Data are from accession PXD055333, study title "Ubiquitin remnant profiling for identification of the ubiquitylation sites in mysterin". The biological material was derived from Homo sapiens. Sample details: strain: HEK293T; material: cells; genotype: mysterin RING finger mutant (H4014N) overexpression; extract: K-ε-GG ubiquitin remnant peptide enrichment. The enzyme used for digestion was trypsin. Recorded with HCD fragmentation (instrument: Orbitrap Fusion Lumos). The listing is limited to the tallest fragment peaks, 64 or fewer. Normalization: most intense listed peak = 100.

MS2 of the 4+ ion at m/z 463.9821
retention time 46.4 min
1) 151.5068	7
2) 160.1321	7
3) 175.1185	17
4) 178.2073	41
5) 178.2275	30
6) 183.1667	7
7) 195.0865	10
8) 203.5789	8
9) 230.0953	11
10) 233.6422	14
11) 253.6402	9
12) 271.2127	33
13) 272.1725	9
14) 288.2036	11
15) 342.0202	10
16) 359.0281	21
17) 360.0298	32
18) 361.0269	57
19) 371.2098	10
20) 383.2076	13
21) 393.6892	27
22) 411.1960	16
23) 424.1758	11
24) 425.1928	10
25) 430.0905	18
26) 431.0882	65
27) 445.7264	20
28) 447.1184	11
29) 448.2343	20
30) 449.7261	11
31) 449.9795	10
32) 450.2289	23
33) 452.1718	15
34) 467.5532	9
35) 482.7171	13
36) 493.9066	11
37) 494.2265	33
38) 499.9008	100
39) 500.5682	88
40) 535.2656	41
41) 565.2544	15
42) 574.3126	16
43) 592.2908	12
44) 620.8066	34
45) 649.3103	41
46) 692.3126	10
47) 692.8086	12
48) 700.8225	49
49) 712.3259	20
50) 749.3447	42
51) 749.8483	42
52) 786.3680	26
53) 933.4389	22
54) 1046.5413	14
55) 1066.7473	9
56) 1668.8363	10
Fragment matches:
| m/z | ion |
|---|---|
| 175.1185 | y1+ +R |
| 288.2036 | y2+ +L |
| 448.2343 | y3+ +C(cam) |
| 535.2656 | y4+ +S |
| 649.3103 | y5+ +N |
| 786.3680 | y6+ +H |
| 393.6892 | y6++ |
| 933.4389 | y7+ +F |
| 592.2908 | y9++ +HL |
| 620.8066 | y10++ +G |
| 700.8225 | y11++ +C(cam) |
| 467.5532 | y11+++ |
| 749.3447 | y12++ +P |
| 499.9008 | y12+++ |
| 692.3126 | y11-NH3++ |
| 452.1718 | int(PC(cam)GH) |
| 565.2544 | int(PC(cam)GHL) |
| 712.3259 | int(PC(cam)GHLF) |
| 692.8086 | y11-NH3++ iso1 |
| 749.8483 | y12++ iso1 |
Sequence: K(gg)LPC(cam)GHLFHNSC(cam)LR [0.99]
Precursor error: +0.4 ppm | Explained intensity: 44% | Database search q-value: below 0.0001 | Source protein: E3 ubiquitin-protein ligase AMFR (AMFR, Q9UKV5) | Protein's organism: Homo sapiens | Neutral mass: 1851.899 Da | Order taken from the database: K1-L2, H6-L7